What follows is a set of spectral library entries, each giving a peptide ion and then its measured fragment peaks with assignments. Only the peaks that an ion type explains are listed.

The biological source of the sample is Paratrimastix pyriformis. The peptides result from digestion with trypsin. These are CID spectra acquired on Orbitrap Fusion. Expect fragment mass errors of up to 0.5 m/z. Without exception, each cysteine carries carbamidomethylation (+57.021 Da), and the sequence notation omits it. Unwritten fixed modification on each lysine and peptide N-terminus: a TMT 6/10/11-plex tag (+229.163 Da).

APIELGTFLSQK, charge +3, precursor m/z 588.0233
ion 376.3: 402 y1
ion 377.3: 40 y1+i
ion 405.8: 27 b6²⁺
ion 426.3: 31 y5²⁺
ion 447.3: 121 b7-H2O²⁺
ion 456.3: 112 b7²⁺
ion 504.4: 250 y2
ion 520.9: 999 b8-H2O²⁺
ion 529.8: 252 b8²⁺
ion 574.3: 46 y3-NH3
ion 591.3: 35 y3
ion 620.9: 89 b10-H2O²⁺
ion 629.9: 385 b10²⁺
ion 640.3: 45 b4
ion 684.9: 42 b11-H2O²⁺
ion 694.0: 57 b11²⁺
ion 704.5: 153 y4
ion 753.5: 38 b5
ion 810.5: 26 b6
ion 851.6: 18 y5
ion 911.5: 71 b7
ion 1058.7: 55 b8
Match confidence: 99%

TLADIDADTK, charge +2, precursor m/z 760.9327
ion 331.3: 162 b1
ion 376.4: 773 y1
ion 377.4: 176 y1+i
ion 477.3: 999 y2
ion 630.3: 750 b4
ion 663.5: 647 y4
ion 743.3: 252 b5
ion 751.8: 634 precursor-H2O²⁺
ion 778.3: 141 y5
ion 858.5: 649 b6
ion 891.5: 529 y6
ion 1006.6: 165 y7
ion 1044.6: 793 b8
ion 1077.6: 161 y8
ion 1190.8: 204 y9
Match confidence: 99%

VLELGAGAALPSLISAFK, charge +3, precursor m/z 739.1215
ion 376.3: 392 y1
ion 377.3: 66 y1+i
ion 471.0: 535 b8²⁺
ion 506.5: 675 b9²⁺
ion 523.4: 999 y2
ion 524.4: 361 y2+i
ion 546.5: 313 y8²⁺
ion 563.0: 566 b10²⁺
ion 594.4: 332 y3
ion 595.4: 98 y3+i
ion 681.3: 324 y4
ion 682.4: 156 y4+i
ion 702.7: 691 y12²⁺
ion 711.5: 89 b13²⁺
ion 768.2: 820 b14²⁺
ion 794.5: 299 y5
ion 795.6: 137 y5+i
ion 811.5: 139 b15²⁺
ion 920.8: 372 b17²⁺
ion 1011.7: 105 b9
ion 1091.8: 331 y8
ion 1124.8: 388 b10
Match confidence: 99%

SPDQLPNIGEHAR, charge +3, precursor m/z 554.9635
ion 383.3: 41 y3
ion 447.3: 999 y8²⁺
ion 503.8: 49 y9²⁺
ion 511.3: 39 b3-H2O
ion 529.3: 125 b3
ion 530.4: 36 b3+i
ion 547.8: 83 b8²⁺
ion 549.1: 144 precursor-H2O³⁺
ion 569.3: 235 y5
ion 570.3: 70 y5+i
ion 657.3: 469 b4
ion 658.3: 139 b4+i
ion 682.4: 50 y6
ion 709.6: 48 b11²⁺
ion 745.1: 92 b12²⁺
ion 770.4: 474 b5
ion 771.4: 246 b5+i
ion 796.6: 93 y7
ion 893.5: 379 y8
ion 894.5: 222 y8+i
ion 981.6: 39 b7
Match confidence: 99%